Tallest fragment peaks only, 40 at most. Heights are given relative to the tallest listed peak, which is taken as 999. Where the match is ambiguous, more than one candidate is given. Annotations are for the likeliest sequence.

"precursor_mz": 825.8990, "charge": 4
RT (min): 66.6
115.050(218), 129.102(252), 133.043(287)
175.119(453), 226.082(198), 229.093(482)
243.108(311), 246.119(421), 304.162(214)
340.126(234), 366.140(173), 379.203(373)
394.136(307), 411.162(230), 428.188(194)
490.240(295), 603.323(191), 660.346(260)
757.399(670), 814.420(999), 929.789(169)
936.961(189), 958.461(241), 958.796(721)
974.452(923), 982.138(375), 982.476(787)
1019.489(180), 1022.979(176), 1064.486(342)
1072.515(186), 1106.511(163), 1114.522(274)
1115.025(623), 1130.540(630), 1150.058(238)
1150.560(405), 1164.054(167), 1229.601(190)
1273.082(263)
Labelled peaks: 175.119 -> y1, 304.162 -> y2, 490.240 -> y3, 603.323 -> y4, 660.346 -> y5, 757.399 -> y6, 379.203 -> y6(2+), 814.420 -> y7, 974.452 -> y8, 1130.540 -> y10, 1229.601 -> y11, 958.461 -> y26(3+), 982.138 -> y27(3+), 115.050 -> b2, 229.093 -> b3, 428.188 -> b5, 1114.522 -> b22(2+), 1164.054 -> b23(2+), 340.126 -> b4-NH3, 411.162 -> b5-NH3, 243.108 -> int(NQ), 133.043 -> immonium C(cam), 958.796 -> y26(3+) iso1, 982.476 -> y27(3+) iso1, 1115.025 -> b22(2+) iso1
Proposed sequence: GGNQASVENGNAGRRLAC(cam)C(cam)VVGVC(cam)GPGLWER (prob. 0.99)
Mods: carbamidomethylation on C18, carbamidomethylation on C19 and carbamidomethylation on C24
Chemical formula: C134H218N48O44S3
Theoretical neutral mass: 3299.5459 Da
Error: +6.4 ppm
Bonds covered: 15 of 30
Species: Homo sapiens
Neutral mass: 3299.567 Da
Order not shown by the fragments: S6-V20

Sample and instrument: Sample organism: Homo sapiens. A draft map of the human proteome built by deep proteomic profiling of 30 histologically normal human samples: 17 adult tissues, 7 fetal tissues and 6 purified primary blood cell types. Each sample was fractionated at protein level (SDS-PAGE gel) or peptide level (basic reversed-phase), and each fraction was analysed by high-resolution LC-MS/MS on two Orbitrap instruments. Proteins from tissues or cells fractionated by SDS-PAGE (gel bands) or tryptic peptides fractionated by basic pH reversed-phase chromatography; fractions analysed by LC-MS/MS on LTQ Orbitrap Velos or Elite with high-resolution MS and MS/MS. Recorded for this sample: clinical group: histologically normal; time: adult; material: gallbladder; extract: basic reversed-phase peptide fractionation; method: basic reversed-phase fractionation, LTQ Orbitrap Elite; fraction: 19. The proteins underwent trypsin digestion. The fragments were produced by HCD.